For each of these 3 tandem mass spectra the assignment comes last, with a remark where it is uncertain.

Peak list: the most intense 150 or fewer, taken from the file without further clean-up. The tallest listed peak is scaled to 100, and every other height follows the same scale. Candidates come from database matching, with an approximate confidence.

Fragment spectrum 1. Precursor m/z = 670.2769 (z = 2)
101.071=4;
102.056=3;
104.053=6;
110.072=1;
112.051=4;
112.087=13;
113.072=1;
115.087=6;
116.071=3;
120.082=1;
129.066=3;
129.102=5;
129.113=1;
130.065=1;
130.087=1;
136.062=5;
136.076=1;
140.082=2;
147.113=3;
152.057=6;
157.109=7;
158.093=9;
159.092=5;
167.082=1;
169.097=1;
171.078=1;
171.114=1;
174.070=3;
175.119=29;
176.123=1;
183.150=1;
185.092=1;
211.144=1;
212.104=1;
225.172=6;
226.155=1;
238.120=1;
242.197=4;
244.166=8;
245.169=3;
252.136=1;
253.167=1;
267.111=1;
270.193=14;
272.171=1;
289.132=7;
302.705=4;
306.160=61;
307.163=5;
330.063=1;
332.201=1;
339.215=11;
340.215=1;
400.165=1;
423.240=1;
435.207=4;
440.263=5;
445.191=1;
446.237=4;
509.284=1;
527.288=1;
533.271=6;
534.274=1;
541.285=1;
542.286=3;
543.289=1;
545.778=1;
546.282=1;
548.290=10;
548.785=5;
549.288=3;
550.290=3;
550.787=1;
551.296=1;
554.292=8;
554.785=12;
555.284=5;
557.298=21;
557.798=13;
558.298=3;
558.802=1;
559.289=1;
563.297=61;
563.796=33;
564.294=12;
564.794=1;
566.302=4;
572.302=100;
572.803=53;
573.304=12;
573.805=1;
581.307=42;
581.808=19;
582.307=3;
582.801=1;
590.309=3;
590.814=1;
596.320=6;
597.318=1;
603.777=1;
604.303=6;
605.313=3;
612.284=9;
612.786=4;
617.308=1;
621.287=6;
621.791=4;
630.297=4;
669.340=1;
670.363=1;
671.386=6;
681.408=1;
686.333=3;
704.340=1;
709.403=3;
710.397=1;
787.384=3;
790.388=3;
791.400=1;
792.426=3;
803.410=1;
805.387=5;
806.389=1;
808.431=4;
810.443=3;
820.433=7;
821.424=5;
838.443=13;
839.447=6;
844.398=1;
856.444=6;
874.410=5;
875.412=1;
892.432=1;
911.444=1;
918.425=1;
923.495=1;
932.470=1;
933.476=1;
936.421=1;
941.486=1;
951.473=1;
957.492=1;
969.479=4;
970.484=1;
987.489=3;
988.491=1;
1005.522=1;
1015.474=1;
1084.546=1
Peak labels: 175.119 -> y1+ +R, 306.160 -> y2+ +M, 435.207 -> y3+ +E, 548.290 -> y4+ +I, 270.193 -> b2+ +RL, 157.109 -> y1-H2O+, 158.093 -> y1-NH3+, 289.132 -> y2-NH3+, 617.308 -> y5-H3PO4+, 704.340 -> y6-H3PO4+, 805.387 -> y7-H3PO4+, 253.167 -> b2-NH3+, 339.215 -> b3-H3PO4+, 440.263 -> b4-H3PO4+, 936.421 -> b8-H3PO4+, 129.113 -> a1+, 242.197 -> a2+, 621.287 -> precursor-H3PO4++, 102.056 -> imm(E), 104.053 -> imm(M), 112.087 -> imm(R-NH3), 176.123 -> y1+ iso1, 307.163 -> y2+ iso1, 340.215 -> b3-H3PO4+ iso1, 549.288 -> y4+ iso1, 621.791 -> precursor-H3PO4++ iso1, 806.389 -> y7-H3PO4+ iso1
Candidates, best first:
* RLS[Phospho]TSS[Phospho]IEMR 90%
* RLS[Phospho]TS[Phospho]SIEMR 5%

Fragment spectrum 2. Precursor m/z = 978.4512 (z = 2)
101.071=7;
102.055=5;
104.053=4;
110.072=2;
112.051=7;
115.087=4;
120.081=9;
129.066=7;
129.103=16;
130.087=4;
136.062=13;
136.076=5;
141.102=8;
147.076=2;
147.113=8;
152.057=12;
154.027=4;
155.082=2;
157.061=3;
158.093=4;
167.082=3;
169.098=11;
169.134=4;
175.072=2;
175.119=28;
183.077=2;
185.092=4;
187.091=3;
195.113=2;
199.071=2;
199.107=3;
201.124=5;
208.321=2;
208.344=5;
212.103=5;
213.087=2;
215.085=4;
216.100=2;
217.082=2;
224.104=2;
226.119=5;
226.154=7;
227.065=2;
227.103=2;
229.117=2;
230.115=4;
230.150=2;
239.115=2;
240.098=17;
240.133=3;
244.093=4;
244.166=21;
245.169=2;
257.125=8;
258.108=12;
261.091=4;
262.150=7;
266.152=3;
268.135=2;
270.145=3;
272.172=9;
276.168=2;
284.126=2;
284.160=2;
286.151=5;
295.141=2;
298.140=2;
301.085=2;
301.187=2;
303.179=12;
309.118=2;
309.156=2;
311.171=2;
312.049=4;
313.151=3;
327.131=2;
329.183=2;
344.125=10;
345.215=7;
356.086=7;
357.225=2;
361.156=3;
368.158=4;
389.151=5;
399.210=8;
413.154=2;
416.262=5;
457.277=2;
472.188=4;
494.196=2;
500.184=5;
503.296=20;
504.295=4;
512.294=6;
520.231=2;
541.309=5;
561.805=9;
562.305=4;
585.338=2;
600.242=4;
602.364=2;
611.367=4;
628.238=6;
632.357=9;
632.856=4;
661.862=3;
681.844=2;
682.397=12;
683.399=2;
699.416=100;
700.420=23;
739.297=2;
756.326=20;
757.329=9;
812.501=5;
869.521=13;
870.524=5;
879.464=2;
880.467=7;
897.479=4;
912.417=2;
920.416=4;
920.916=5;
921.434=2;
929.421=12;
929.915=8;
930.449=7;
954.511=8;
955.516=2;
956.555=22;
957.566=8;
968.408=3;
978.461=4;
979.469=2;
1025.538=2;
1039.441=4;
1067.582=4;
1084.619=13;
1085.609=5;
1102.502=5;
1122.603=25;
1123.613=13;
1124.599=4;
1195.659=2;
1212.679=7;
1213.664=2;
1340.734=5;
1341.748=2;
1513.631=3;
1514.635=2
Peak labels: 175.119 -> y1+ +R, 303.179 -> y2+ +Q, 416.262 -> y3+ +I, 503.296 -> y4+ +S, 602.364 -> y5+ +V, 699.416 -> y6+ +P, 812.501 -> y7+ +I, 869.521 -> y8+ +G, 956.555 -> y9+ +S, 1084.619 -> y10+ +Q, 1212.679 -> y11+ +Q, 1340.734 -> y12+ +Q, 356.086 -> b3+ +S[Phospho]ST, 158.093 -> y1-NH3+, 286.151 -> y2-NH3+, 585.338 -> y5-NH3+, 682.397 -> y6-NH3+, 1067.582 -> y10-NH3+, 661.862 -> y12-H2O++, 157.061 -> b2-H3PO4+, 258.108 -> b3-H3PO4+, 389.151 -> b4-H3PO4+, 978.461 -> precursor++, 266.152 -> PVS-H2O internal, 284.160 -> PVS internal, 311.171 -> SIQ-H2O internal, 329.183 -> SIQ internal, 101.071 -> imm(Q), 102.055 -> imm(E), 104.053 -> imm(M), 504.295 -> y4+ iso1, 683.399 -> y6-NH3+ iso1, 700.420 -> y6+ iso1, 870.524 -> y8+ iso1, 957.566 -> y9+ iso1, 1085.609 -> y10+ iso1, 1213.664 -> y11+ iso1, 1341.748 -> y12+ iso1
Candidates, best first:
* S[Phospho]STMEQQQSGIPVSIQR 40%
* SS[Phospho]TMEQQQSGIPVSIQR 35%
* SST[Phospho]MEQQQSGIPVSIQR 25%

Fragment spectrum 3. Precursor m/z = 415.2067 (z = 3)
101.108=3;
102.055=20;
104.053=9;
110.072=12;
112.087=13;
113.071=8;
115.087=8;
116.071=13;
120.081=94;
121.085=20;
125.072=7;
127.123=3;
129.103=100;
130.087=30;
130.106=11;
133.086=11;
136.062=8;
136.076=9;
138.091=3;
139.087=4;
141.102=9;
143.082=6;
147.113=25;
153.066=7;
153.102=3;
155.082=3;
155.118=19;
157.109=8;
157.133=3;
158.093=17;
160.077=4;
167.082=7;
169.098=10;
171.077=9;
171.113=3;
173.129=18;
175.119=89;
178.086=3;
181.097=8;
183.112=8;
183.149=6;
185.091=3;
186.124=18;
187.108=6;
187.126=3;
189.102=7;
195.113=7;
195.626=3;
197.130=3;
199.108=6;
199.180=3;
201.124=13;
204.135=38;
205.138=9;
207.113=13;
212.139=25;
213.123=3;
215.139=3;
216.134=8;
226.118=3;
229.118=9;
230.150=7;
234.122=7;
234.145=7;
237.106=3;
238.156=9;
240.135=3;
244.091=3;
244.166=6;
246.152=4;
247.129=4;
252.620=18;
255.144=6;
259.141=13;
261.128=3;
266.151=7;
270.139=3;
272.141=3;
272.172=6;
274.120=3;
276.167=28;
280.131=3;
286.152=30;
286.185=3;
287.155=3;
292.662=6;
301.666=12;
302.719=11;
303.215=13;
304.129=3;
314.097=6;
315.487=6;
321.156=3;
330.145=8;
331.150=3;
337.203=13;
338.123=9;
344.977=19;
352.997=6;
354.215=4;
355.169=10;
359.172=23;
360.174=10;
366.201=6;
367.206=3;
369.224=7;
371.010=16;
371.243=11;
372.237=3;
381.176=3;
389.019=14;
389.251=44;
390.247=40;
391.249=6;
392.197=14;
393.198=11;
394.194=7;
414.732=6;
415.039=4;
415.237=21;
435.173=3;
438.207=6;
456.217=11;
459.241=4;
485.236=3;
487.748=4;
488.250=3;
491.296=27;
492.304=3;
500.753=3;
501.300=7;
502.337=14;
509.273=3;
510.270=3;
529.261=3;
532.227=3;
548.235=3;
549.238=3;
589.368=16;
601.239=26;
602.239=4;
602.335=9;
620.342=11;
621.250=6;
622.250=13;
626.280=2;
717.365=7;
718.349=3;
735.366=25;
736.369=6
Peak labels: 175.119 -> y1+ +R, 276.167 -> y2+ +T, 389.251 -> y3+ +I, 502.337 -> y4+ +L, 589.368 -> y5+ +S, 286.152 -> b2+ +RE, 157.109 -> y1-H2O+, 158.093 -> y1-NH3+, 259.141 -> y2-NH3+, 371.243 -> y3-H2O+, 186.124 -> y3-H2O++, 286.185 -> y5-H2O++, 456.217 -> b4-H3PO4+, 102.055 -> imm(E), 112.087 -> imm(R-NH3), 287.155 -> b2+ iso1
Candidates, best first:
* RES[Phospho]TTSLITR 45%
* RESTT[Phospho]SLITR 25%
* REST[Phospho]TSLITR 20%

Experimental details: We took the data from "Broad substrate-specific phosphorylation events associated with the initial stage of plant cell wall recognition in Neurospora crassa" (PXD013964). This one is from Neurospora crassa. Data were collected on Q Exactive.